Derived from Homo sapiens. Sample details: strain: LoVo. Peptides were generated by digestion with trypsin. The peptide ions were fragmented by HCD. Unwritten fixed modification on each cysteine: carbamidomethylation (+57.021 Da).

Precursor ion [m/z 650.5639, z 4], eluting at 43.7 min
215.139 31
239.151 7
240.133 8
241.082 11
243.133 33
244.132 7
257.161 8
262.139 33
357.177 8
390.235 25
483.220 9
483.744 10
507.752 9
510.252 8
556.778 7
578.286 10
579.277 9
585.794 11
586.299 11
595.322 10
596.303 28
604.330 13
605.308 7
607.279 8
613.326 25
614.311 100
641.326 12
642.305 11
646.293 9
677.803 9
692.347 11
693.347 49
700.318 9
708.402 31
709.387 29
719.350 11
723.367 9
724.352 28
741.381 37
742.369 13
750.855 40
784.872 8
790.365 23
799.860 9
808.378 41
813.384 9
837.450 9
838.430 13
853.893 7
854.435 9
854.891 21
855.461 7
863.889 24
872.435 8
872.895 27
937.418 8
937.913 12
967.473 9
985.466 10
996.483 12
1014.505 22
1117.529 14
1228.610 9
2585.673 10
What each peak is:
262.139,y2
390.235,y3
604.330,y5
741.381,y6
1014.505,y8
507.752,y8++
585.794,y10++
614.311,y11++
693.347,y13++
750.855,y14++
808.378,y15++
872.895,y16++
937.418,y17++
257.161,b2
613.326,b5
855.461,b7
244.132,y2-H2O
724.352,y6-NH3
996.483,y8-H2O
605.308,y11-H2O++
641.326,y12-NH3++
799.860,y15-NH3++
863.889,y16-H2O++
239.151,b2-H2O
240.133,b2-NH3
483.220,b4-NH3
595.322,b5-H2O
596.303,b5-NH3
708.402,b6-H2O
709.387,b6-NH3
837.450,b7-H2O
838.430,b7-NH3
967.473,b8-NH3
483.744,b8-H2O++
677.803,b12-H2O++
215.139,int. LE-CO
243.133,int. LE
357.177,int. QDL
510.252,int. VCLH
586.299,y10++ isotope
937.913,y17++ isotope
Leading candidate: QKQDLLEEDDSAGGVCLHVDKDK (confidence 0.99)
Modifications: only the fixed ones
Elemental formula: C107H175N31O42S
Mass error: +1.3 ppm
Matched intensity: 77%
Source protein: CREB/ATF bZIP transcription factor (CREBZF, Q9NS37)